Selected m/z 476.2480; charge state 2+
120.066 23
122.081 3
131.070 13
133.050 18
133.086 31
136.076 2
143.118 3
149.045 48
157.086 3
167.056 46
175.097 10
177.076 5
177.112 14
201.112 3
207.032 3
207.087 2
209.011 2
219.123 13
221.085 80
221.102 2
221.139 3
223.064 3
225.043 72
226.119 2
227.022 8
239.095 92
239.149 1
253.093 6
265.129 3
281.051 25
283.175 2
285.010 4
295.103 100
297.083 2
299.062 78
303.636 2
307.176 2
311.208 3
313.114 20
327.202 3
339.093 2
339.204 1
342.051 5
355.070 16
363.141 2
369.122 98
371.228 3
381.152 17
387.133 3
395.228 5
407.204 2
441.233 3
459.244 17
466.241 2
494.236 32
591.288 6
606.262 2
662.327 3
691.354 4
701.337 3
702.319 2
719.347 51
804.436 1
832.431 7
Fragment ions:
120.066 y1 +T
253.093 b2 +DH
381.152 b3 +Q
494.236 b4 +L
591.288 b5 +P
662.327 b6 +A
719.347 b7 +G
832.431 b8 +I
363.141 b3-H2O
701.337 b7-H2O
702.319 b7-NH3
466.241 a4
691.354 a7
804.436 a8
Potential peptides:
1) DHQLPAGIT, probable, 90%
Precursor error: -0.7 ppm
Cleavages seen: 7 of 8
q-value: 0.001
Protein's organism: Escherichia coli
Measured neutral mass: 950.481 Da
Peptide ends: one end was not made by the enzyme
Residues the ladder does not order: D1-H2

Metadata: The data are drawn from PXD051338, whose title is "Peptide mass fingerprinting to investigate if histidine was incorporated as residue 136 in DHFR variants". The sample was obtained from Escherichia coli. Recorded for this sample: material: SDS-PAGE gel band of in vitro translated DHFR (PURE system); extract: in-gel Asp-N digest. The enzyme used for digestion was Asp-N. The instrument in this experiment was Orbitrap Exploris 480.